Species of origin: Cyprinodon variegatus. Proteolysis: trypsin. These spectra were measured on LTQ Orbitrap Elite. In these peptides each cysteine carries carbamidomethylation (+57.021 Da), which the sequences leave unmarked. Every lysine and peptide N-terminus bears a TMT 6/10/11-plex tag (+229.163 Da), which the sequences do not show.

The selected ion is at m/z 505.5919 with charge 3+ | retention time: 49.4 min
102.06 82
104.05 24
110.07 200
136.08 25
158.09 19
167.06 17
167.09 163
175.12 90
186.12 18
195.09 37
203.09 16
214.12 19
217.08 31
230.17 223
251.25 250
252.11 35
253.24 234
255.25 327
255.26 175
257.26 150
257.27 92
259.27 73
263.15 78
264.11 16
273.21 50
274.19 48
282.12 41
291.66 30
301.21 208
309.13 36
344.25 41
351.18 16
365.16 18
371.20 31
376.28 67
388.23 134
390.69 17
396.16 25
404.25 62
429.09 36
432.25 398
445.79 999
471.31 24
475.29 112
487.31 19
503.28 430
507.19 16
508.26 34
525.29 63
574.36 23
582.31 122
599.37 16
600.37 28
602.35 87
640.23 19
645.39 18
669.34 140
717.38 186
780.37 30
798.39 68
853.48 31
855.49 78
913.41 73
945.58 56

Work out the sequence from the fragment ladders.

The neutral mass calculated from the precursor m/z 505.5919 and charge 3+ is 1513.754 Da.

y ladder, starting at 19.018 for water plus a proton, read from the C-terminus:
y1 175.12: +156.10 = R
y2 274.19: +99.07 = V
y3 388.23: +114.04 = N
y4 525.29: +137.06 = H
y5 582.31: +57.02 = G
y6 669.34: +87.03 = S
y7 798.39: +129.05 = E
y8 913.41: +115.02 = D
Interval from the last y ion to the full peptide (MH+): 601.35 = an unassigned stretch

b fragments, read from the N-terminus, starting with one proton (1.007):
b1 301.21: +300.20 = A with the terminal +229.16
b2 432.25: +131.04 = M
b3 503.28: +71.03 = A
b4 602.35: +99.07 = V
b5 717.38: +115.03 = D

This spectrum was matched to AMAVDESGHNVR, which has a computed mass of 1513.751 Da.

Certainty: near certain
Ion assignments:
175.12: y(1)
274.19: y(2)
388.23: y(3)
525.29: y(4)
263.15: y(4)²⁺
582.31: y(5)
291.66: y(5)²⁺
669.34: y(6)
798.39: y(7)
913.41: y(8)
301.21: b(1)
432.25: b(2)
503.28: b(3)
602.35: b(4)
717.38: b(5)
158.09: y(1)-NH3
371.20: y(3)-NH3
508.26: y(4)-NH3
780.37: y(7)-H2O
390.69: y(7)-H2O²⁺
273.21: a(1)
404.25: a(2)
475.29: a(3)
574.36: a(4)
167.09: int(GH-CO)
186.12: int(NV-CO)
195.09: int(GH)
203.09: int(MA)
214.12: int(NV)
217.08: int(ES)
252.11: int(HN)
264.11: int(SGH-H2O)
282.12: int(SGH)
309.13: int(GHN)
351.18: int(HNV)
396.16: int(SGHN)
102.06: immonium E
104.05: immonium M
110.07: immonium H
230.17: intact tag